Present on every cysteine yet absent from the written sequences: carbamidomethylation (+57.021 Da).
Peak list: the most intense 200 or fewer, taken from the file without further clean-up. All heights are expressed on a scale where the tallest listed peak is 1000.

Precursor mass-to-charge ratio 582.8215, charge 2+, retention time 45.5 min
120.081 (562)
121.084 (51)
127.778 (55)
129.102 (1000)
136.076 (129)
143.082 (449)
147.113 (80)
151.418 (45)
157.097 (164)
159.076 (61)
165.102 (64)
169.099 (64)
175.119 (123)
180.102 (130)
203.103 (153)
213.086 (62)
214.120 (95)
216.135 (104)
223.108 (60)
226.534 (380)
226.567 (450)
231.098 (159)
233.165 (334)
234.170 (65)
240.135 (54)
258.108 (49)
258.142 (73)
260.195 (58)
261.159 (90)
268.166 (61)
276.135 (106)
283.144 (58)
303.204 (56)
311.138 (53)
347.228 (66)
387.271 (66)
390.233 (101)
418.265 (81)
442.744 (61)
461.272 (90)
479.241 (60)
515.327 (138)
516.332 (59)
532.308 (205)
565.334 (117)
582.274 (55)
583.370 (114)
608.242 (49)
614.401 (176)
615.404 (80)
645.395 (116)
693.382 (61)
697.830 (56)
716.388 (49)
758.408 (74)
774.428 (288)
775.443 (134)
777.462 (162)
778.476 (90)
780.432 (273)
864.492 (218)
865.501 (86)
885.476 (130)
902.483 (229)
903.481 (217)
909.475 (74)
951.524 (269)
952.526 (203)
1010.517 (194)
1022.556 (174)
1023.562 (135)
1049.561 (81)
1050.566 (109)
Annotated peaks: 175.119 is y1+ +R, 387.271 is y3+ +LV, 515.327 is y4+ +Q, 614.401 is y5+ +V, 777.462 is y6+ +Y, 864.492 is y7+ +S, 951.524 is y8+ +S, 1022.556 is y9+ +A, 143.082 is b2+ +AA, 214.120 is b3+ +A, 283.144 is b4-H2O+, 136.076 is imm. Y, 516.332 is y4+ isotope, 615.404 is y5+ isotope, 865.501 is y7+ isotope, 952.526 is y8+ isotope, 1023.562 is y9+ isotope
Best match: AAASSYVQLVR, 0.99
Modified residues: none
Elemental formula: C51H85N15O16
Theoretical neutral mass: 1163.6299 Da
Explained intensity: 25%
Bond coverage: 8 of 10
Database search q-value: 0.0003
Residues the ladder does not order: L9-V10
Probably co-isolated: IFQEIAASGVK [z=2] - 147.113 is y1+, 261.159 is b2+, 303.204 is y3+, 390.233 is y4+, 461.272 is y5+, 532.308 is y6+, 645.395 is y7+, 1049.561 is y10+

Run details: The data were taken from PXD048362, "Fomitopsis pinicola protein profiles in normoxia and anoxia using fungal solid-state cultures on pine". The sample is from Fomitopsis pinicola. The protein sample was treated with trypsin for digestion. The experiment used Orbitrap Exploris 480 as its mass spectrometer.